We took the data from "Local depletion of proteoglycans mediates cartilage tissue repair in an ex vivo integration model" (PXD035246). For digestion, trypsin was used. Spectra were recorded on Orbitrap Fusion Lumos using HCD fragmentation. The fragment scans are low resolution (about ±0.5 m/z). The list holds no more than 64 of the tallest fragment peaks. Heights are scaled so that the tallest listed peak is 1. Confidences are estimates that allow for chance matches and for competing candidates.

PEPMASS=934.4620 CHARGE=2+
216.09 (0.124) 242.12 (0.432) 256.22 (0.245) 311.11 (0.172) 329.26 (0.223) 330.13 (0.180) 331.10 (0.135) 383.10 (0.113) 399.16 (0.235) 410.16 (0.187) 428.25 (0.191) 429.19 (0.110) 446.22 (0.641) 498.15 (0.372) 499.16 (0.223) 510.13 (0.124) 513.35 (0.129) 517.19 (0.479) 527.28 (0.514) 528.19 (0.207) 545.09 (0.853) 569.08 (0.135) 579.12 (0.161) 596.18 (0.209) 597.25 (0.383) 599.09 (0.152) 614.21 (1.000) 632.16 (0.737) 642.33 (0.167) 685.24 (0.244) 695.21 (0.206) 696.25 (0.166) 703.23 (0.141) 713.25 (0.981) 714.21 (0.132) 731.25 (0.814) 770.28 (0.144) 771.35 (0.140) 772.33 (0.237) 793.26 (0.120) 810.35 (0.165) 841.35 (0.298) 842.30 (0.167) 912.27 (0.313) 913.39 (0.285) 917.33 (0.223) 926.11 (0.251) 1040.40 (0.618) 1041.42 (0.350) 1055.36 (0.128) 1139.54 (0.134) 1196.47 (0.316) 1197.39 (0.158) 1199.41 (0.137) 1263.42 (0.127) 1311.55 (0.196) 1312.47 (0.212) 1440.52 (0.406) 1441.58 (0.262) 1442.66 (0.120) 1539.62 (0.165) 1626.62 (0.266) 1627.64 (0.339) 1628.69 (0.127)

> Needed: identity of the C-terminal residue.
That is arginine (R).

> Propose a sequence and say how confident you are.
LQSVEDGVQAAQEAWAR[+10.0083]
Reliability: 99%
Other possibilities: none

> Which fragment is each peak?
- y9, 1040.40
- b2, 242.12
- y13, 1440.52
- y9 13C, 1041.42
- y11, 1196.47
- y8, 912.27
- y7, 841.35
- y15, 1626.62
- y13 13C, 1441.58
- y12, 1311.55
- b4, 428.25
- b4-18, 410.16
- b3-18, 311.11
- y7 13C, 842.30
- y5, 642.33
- b8-18, 810.35
- y14, 1539.62
- y11 13C, 1197.39
- y6, 770.28
- y10, 1139.54

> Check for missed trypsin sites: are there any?
There are none.

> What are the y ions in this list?
y5, y6, y7, y8, y9, y10, y11, y12, y13, y14 and y15.